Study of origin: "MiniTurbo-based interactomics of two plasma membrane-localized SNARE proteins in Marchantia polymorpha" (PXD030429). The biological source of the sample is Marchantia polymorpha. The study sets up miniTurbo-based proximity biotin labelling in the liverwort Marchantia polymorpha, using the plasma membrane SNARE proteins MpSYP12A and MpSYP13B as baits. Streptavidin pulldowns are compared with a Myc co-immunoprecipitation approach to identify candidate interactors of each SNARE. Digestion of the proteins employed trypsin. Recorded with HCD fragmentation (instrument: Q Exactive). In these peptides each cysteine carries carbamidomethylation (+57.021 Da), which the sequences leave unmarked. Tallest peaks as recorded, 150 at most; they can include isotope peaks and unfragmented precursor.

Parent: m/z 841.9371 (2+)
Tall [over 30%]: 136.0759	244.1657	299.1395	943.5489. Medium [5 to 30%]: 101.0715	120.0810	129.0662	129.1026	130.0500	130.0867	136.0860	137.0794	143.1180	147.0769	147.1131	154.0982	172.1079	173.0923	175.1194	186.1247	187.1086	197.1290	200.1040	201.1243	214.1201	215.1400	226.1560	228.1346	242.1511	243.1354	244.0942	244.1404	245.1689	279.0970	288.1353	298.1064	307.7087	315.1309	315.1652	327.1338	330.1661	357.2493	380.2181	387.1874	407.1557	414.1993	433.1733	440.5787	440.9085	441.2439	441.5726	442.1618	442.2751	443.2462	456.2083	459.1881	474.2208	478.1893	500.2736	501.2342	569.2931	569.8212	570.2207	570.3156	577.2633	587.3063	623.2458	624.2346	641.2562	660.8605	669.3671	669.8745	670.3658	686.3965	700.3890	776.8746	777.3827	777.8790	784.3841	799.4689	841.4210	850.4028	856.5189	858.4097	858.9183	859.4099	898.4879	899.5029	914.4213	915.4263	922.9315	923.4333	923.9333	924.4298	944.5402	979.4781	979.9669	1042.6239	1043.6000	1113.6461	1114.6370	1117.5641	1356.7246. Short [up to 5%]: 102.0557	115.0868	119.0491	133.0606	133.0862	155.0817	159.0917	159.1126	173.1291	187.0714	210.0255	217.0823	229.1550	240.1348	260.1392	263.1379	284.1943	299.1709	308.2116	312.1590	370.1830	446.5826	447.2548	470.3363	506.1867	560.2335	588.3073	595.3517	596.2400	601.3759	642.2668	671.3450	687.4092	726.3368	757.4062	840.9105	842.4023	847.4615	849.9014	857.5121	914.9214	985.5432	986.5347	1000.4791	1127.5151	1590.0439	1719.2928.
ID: YYDQAVSGISEIIPK
Probability correct: 99%
Other contenders: none
Molecular formula: C77H119N17O25 | Theoretical neutral mass: 1681.8563 Da | Matched intensity: 40% | From protein: Uncharacterized protein (AXG93_2294s1090, A0A176WFB3) | Residues the ladder does not order: G8-E11
Peak identities: 136.0759 Y immonium, 244.1657 y2, 299.1395 a2, 943.5489 y9, 129.1026 y1-H2O, 327.1338 b2, 1042.6239 y10, 315.1309 internal DQA, 442.1618 b3, 357.2493 y3, 101.0715 Q immonium, 1113.6461 y11, 856.5189 y8, 147.1131 y1, 226.1560 y2-H2O, 641.2562 b5, 137.0794 Y immonium+i, 1356.7246 y13, 407.1557 internal YDQ, 245.1689 y2+i, 624.2346 b5-NH3, 330.1661 internal ISE, 130.0867 y1-NH3, 387.1874 internal GISE, 414.1993 internal DQAV, 570.2207 b4, 623.2458 b5-H2O, 315.1652 internal AVSG, 299.1709 internal QAV, 102.0557 E immonium, 470.3363 y4